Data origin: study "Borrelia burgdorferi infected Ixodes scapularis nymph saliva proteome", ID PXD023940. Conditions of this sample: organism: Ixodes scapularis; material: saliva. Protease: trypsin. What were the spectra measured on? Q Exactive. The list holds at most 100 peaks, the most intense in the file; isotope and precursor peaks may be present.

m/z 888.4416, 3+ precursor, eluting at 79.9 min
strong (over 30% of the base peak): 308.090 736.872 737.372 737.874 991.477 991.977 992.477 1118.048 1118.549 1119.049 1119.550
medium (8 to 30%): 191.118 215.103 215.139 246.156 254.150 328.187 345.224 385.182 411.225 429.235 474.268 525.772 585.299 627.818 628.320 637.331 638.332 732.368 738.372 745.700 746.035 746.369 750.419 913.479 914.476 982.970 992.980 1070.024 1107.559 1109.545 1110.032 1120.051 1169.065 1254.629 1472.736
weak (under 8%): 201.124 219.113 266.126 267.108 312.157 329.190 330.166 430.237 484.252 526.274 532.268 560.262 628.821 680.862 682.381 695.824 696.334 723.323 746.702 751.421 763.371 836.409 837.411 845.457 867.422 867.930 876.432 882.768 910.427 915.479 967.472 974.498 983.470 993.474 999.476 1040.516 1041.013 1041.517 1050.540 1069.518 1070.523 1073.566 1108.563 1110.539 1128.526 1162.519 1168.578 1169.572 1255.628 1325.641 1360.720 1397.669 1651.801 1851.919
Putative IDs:
1) VDLTPGVPYSHTAHDVELFTVTQH [secure]
PTMs: none | Elemental formula: C120H179N31O38 | Protein: Putative vitellogenin-2 (A0A4D5RGL4) | Residues: 1437-1460 | Specificity: one end was not made by the enzyme | Residues whose order the peaks leave open: V1-D2, P8-A13, H14-D15, T22-Q23
Peak annotations: 215.103 b2, 254.150 internal-PGV, 266.126 y2-H2O, 267.108 y2-NH3, 312.157 internal-DLT-H2O, 328.187 b3, 329.190 b3 isotope, 330.166 internal-DLT, 385.182 y3, 411.225 b4-H2O, 429.235 b4, 430.237 b4 isotope, 484.252 y4, 585.299 y5, 682.381 b7, 732.368 y6, 836.409 b16-H2O++, 845.457 y7, 974.498 y8, 982.970 y17-NH3++, 983.470 y17-NH3++ isotope, 991.477 y17++, 991.977 y17++ isotope, 992.477 y17++ 2nd isotope, 992.980 y17++ 3rd isotope, 1041.013 y18++, 1041.517 y18++ isotope, 1069.518 y19++, 1070.024 y19++ isotope, 1070.523 y19++ 2nd isotope, 1073.566 y9, 1109.545 y20-NH3++, 1118.048 y20++, 1118.549 y20++ isotope, 1119.049 y20++ 2nd isotope, 1119.550 y20++ 3rd isotope, 1168.578 y21++, 1254.629 b23++, 1325.641 y11